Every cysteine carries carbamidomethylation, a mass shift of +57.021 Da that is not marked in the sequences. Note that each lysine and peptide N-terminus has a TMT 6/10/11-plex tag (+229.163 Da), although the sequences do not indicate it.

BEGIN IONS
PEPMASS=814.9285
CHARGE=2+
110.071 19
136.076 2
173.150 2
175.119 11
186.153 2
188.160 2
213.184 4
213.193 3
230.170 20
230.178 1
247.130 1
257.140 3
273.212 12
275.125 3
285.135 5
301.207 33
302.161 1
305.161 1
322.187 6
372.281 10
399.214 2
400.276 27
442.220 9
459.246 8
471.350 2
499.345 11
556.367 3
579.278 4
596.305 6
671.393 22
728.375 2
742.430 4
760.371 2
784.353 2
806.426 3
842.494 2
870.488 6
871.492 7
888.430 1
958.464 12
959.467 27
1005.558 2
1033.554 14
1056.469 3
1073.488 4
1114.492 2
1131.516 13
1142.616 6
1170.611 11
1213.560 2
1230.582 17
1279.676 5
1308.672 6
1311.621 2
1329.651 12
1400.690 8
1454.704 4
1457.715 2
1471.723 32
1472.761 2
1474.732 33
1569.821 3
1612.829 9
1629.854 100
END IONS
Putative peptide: AVVGDAQYHHFR (confident)
Chemical formula: C71[13C]4H110N21[15N]O19; Calculated mass: 1627.8422 Da; Mass error: +0.1 ppm; Intensity explained: 48%; Bond coverage: 11 of 11; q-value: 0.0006; Protein match: Galectin-7 (LGALS7, P47929); Organism: Homo sapiens; Residues whose order the peaks leave open: none
Assignments: 110.071 imm. H, 136.076 imm. Y, 175.119 y1, 230.170 tag ion, 247.130 int HH-CO, 257.140 int HF-CO, 273.212 a1, 275.125 int HH, 285.135 int HF, 301.207 b1, 305.161 y2-NH3, 322.187 y2, 372.281 a2, 400.276 b2, 442.220 y3-NH3, 459.246 y3, 471.350 a3, 499.345 b3, 556.367 b4, 579.278 y4-NH3, 596.305 y4, 671.393 b5, 742.430 b6, 842.494 a7, 870.488 b7, 958.464 y7, 1005.558 a8, 1033.554 b8, 1056.469 y8-NH3, 1073.488 y8, 1142.616 a9, 1170.611 b9, 1311.621 y11-NH3

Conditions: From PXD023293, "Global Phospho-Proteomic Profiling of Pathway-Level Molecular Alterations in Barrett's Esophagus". Derived from Homo sapiens. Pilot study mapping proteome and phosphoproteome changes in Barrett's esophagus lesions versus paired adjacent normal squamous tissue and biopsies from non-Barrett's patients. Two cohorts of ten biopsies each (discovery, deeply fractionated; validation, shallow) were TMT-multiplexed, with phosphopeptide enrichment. Sample conditions: material: esophageal biopsy; multiplexed: Barrett's esophagus, paired adjacent normal and non-Barrett's control biopsies. Proteins were subjected to digestion with trypsin. Run on Q Exactive HF-X. These are deconvoluted peaks, so an ion of higher charge, the precursor included, can appear at its 1+ m/z.